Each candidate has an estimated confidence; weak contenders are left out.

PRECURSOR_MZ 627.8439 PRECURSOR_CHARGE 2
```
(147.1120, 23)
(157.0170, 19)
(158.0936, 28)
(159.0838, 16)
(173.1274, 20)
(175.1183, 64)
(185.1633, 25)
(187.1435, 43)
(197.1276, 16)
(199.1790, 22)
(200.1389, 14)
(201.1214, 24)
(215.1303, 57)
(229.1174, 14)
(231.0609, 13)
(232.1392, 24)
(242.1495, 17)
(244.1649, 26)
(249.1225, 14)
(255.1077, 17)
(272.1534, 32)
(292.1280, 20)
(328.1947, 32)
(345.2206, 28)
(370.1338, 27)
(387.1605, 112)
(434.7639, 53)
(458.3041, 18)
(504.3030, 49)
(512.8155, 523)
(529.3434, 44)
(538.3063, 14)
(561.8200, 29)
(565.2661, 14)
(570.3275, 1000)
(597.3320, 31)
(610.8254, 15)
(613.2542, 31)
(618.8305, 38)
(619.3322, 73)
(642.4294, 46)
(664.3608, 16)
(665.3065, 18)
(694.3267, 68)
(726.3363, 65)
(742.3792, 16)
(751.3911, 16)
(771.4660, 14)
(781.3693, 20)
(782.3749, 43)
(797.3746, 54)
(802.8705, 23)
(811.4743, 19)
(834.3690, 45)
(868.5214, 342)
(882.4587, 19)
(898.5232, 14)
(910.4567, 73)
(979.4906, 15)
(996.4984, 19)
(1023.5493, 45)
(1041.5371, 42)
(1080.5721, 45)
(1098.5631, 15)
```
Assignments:
mz,ion
175.1183,y1+
232.1392,y2+
345.2206,y3+
458.3041,y4+
529.3434,y5+
642.4294,y6+
771.4660,y7+
868.5214,y8+
434.7639,y8++
512.8155,y9++
570.3275,y10++
231.0609,b2+
387.1605,b3+
613.2542,b5+
726.3363,b6+
797.3746,b7+
910.4567,b8+
1023.5493,b9+
1080.5721,b10+
158.0936,y1-NH3+
328.1947,y3-NH3+
504.3030,y9-NH3++
561.8200,y10-NH3++
370.1338,b3-NH3+
882.4587,a8+
618.8305,precursor-H2O++
619.3322,precursor-NH3++
Top hit: DDRPEIAILGR (confidence 99%)
PTMs: none
Calculated mass: 1253.6728 Da
Intensity explained: 77%
Backbone bonds with an ion: 10 of 10
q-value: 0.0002
Observed mass: 1253.673 Da

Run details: Origin (species): Arabidopsis thaliana. Experimental condition: material: cell suspension culture; extract: GSrhino affinity purification, on-bead digest. The digestion used trypsin. MS instrument: Q Exactive.